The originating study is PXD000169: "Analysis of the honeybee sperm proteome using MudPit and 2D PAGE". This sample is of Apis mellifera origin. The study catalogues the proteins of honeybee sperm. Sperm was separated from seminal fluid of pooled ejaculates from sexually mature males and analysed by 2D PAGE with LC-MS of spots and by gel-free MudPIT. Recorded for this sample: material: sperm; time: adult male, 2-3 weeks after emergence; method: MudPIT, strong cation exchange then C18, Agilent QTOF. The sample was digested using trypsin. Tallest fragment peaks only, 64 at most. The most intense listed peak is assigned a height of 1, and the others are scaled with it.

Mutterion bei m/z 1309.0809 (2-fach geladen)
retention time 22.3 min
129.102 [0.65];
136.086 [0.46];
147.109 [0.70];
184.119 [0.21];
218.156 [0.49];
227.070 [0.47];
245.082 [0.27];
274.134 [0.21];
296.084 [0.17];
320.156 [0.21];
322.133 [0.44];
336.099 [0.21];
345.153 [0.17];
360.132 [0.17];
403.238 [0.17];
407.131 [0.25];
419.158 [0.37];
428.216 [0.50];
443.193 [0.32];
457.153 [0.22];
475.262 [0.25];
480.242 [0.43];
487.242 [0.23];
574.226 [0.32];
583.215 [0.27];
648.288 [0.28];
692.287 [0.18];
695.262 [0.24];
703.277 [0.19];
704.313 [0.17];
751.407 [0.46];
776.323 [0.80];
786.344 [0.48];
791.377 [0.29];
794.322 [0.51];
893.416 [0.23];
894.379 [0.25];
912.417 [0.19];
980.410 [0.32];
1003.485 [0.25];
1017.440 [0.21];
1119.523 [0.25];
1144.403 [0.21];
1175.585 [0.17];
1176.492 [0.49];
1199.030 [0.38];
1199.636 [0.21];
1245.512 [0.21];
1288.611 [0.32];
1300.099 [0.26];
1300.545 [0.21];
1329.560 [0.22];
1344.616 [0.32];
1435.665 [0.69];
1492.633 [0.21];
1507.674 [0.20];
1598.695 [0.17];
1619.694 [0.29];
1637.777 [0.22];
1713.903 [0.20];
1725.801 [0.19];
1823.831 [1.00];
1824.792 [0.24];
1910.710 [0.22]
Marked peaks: y1-H2O (129.102), y1 (147.109), y2 (218.156), internal-VSS (274.134), b3 (322.133), y4 (480.242), b6 (695.262), y7 (751.407), b7-H2O (776.323), b7 (794.322), b8 (893.416), y17++ (912.417), b9 (980.410), y9 (1003.485), y19-H2O++ (1017.440), y22++ (1199.030), y12 (1288.611), precursor-H2O++ (1300.099), precursor-NH3++ (1300.545), b12 (1329.560), y13 (1435.665), y15-H2O (1619.694), y15 (1637.777), y17 (1823.831)
Peptide: GYTEDEVVSSDFIGDDHASIFDAK, confident, 99%
Molecular formula: C114H165N27O44
Precursor mass error: -1.2 ppm
Bonds covered: 13 of 23
Protein: Glyceraldehyde-3-phosphate dehydrogenase (410122, A0A088AHC8)
Position in protein: 272-295
Measured neutral mass: 2616.147 Da
Order not shown by the fragments: G1-Y2, E4-E6, S10-D11, I13-D15, D16-H17, A18-I20, F21-D22